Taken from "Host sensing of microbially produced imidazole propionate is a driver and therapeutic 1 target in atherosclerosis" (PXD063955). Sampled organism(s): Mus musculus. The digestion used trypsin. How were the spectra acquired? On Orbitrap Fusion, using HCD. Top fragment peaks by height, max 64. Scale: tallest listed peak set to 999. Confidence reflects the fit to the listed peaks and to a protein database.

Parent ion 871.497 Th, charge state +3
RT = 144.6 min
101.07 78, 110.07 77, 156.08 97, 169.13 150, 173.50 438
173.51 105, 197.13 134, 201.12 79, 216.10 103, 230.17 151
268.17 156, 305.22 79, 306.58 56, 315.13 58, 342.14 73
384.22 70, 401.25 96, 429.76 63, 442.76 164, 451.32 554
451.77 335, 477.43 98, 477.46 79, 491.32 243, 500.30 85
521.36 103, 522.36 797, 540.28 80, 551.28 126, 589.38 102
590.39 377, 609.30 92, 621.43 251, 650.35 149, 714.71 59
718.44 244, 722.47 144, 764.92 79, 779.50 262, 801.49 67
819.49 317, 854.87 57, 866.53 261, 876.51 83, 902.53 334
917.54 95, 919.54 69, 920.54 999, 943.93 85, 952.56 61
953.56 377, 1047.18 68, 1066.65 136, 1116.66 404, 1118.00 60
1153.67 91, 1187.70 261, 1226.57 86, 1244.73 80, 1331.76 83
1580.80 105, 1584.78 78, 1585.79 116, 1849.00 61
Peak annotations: y1 451.32, y2 522.36, y3 621.43, y4 722.47, y5 779.50, y6 866.53, y7 953.56, y8 1066.65, y9 1153.67, b2 491.32, b3 590.39, b4 718.44, b5 819.49, b6 920.54, b8 1116.66, b9 1187.70, b10 1244.73, b11 1331.76, b5-H2O 801.49, b6-H2O 902.53, internal-PV-CO 169.13, internal-PV 197.13, internal-SL 201.12, internal-SQ 216.10, internal-PVA 268.17, internal-PVAGSQ 540.28, imm. Q 101.07, cleaved tag 305.22
Hits:
1) (tmtpro)-SVVQTTPVAGSQSLSSGTVAK(tmtpro) | 99%
Molecular formula: C100[13C]14H196N26[15N]4O38
Share of listed intensity explained: 65%
Source protein: Serine/arginine repetitive matrix protein 2 (Srrm2, Q8BTI8)
Protein's organism: Mus musculus
Neutral mass: 2611.469 Da
Stretches of unproven order: S1-V2, P7-V8